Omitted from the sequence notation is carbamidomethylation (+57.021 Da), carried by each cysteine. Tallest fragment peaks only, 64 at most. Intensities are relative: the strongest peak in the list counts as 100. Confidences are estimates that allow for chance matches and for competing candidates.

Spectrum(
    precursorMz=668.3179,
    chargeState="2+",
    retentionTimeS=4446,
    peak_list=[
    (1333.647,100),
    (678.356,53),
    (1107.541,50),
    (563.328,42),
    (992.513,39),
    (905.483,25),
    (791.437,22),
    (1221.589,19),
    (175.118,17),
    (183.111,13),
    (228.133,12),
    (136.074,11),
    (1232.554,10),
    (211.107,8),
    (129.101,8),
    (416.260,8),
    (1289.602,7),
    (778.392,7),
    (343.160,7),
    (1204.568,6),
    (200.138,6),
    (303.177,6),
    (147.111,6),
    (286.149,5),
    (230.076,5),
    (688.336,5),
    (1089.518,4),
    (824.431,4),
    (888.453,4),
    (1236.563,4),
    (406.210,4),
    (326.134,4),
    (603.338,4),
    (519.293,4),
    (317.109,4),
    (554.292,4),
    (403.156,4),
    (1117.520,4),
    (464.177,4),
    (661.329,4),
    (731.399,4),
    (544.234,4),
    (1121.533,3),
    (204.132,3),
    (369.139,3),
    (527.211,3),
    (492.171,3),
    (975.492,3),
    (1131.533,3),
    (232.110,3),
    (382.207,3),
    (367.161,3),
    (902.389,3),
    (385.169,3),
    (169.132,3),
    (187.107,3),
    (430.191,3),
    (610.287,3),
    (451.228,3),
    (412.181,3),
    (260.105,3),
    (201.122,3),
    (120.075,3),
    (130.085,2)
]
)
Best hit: VDDDICVLCVK (strong)
Molecular formula: C55H94N14O20S2 | Calculated monoisotopic mass: 1334.6210 Da | Error: +0.2 ppm | Cleavages seen: 6 of 10 | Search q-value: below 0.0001 | Precursor neutral mass: 1334.621 Da
Identified fragments:
147.111 y1
406.210 y3
519.293 y4
778.392 y6
1121.533 y9
1236.563 y10
129.101 y1-H2O
130.085 y1-NH3
187.107 a2
Probable co-eluting peptide: LNDSNIDFLQR, 2+, precursor 667.84. Ions: y1 175.118, b2 228.133, y2 303.177, b3 343.160, y3 416.260, b4 430.191, b5 544.234, y4 563.328, y5 678.356, y6 791.437, y7 905.483, y8 992.513, y9 1107.541, y10 1221.589

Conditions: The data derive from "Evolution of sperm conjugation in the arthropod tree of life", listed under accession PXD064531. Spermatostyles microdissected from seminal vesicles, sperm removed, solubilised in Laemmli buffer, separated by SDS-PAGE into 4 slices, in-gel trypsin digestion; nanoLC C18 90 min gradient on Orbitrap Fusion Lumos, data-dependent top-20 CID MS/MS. Sample conditions: organism: Cuerna striata; material: spermatostyles (pooled from several males); extract: SDS-PAGE gel slice, in-gel tryptic digest; fraction: gel slice 2. The digest was prepared with trypsin. Spectrometer: Orbitrap Fusion Lumos.